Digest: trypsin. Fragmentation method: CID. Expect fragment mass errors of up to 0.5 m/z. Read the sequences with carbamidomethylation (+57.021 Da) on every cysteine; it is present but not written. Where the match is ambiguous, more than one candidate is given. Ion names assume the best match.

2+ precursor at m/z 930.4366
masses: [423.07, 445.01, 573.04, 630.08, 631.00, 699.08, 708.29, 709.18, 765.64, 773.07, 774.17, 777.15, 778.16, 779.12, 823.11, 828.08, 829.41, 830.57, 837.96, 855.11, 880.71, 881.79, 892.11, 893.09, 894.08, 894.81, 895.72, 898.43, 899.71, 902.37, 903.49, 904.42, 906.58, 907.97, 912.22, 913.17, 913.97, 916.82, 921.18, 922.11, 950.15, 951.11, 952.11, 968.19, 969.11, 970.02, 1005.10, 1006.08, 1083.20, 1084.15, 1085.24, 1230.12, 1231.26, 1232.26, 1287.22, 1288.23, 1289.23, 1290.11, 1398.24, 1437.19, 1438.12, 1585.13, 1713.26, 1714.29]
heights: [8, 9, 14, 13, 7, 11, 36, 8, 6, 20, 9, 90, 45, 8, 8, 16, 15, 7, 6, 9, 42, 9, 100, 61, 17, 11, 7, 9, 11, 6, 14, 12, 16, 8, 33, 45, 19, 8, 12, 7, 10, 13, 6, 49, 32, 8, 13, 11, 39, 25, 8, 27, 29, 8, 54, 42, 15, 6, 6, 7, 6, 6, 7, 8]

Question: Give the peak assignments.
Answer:
423.07: y3
777.15: y6
892.11: y7
1005.10: y8
1287.22: y11
708.29: y12(2+)
773.07: y13(2+)
829.41: y14(2+)
445.01: b4
573.04: b5
630.08: b6
855.11: b8
968.19: b9
1083.20: b10
837.96: b8-17
950.15: b9-18
951.11: b9-17
699.08: a7
921.18: precursor-18(2+)
631.00: b6+i
778.16: y6+i
893.09: y7+i
952.11: b9-17+i
969.11: b9+i
1084.15: b10+i
1288.23: y11+i

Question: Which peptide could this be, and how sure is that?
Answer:
1) SDIEQGPQIDPEQFEK: secure, 99%

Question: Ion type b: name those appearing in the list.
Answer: b4, b5, b6, b8, b9 and b10.

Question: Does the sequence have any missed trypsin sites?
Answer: No.

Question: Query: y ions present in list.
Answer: y3, y6, y7, y8, y11, y12, y13 and y14.

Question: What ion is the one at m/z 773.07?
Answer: The ion y13(2+) accounts for m/z 773.07: the last 13 residues (EQGPQIDPEQFEK), charge 2+.